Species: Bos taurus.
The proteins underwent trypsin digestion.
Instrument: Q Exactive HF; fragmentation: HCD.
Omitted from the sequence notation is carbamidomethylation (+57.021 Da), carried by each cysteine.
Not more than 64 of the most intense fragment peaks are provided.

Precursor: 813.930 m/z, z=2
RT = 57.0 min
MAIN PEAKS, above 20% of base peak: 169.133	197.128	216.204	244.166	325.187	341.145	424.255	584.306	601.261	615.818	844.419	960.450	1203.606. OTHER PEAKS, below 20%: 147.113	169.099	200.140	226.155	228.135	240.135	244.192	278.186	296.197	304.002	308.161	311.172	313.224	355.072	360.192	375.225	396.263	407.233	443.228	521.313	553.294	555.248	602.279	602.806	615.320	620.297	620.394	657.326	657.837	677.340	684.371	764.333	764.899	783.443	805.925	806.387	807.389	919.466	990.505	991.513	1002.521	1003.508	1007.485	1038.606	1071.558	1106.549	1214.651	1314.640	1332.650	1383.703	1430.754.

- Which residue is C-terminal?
  Residue: lysine (K).

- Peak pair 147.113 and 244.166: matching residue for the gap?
  With a residue mass of 97.053, proline (P) matches the gap of 97.053.

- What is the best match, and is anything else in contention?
  VPVQPVYPYPQDPK
How sure: 0.99

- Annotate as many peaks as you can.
  y1 = 147.113, y2 = 244.166, y5 = 584.306, y7 = 844.419, y8 = 1007.485, y9 = 1106.549, y10 = 1203.606, b2 = 197.128, b3 = 296.197, b4 = 424.255, b5 = 521.313, b7 = 783.443, b12 = 1383.703, y2-H2O = 226.155, y11-NH3 = 1314.640, y11-H2O++ = 657.326, b3-H2O = 278.186, b4-NH3 = 407.233, a2 = 169.133, a4 = 396.263, int VQ-CO = 200.140, int VQ = 228.135, int PVQ = 325.187, int PQD = 341.145, int PVY = 360.192, int PYPQD = 601.261, int PVQPVY = 684.371

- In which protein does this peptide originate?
  Shisa family member 4 (SHISA4, A0AAA9S8J2), residues 273 to 286.

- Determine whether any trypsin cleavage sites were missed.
  None were missed.

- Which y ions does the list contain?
  y1, y2, y5, y7, y8, y9 and y10.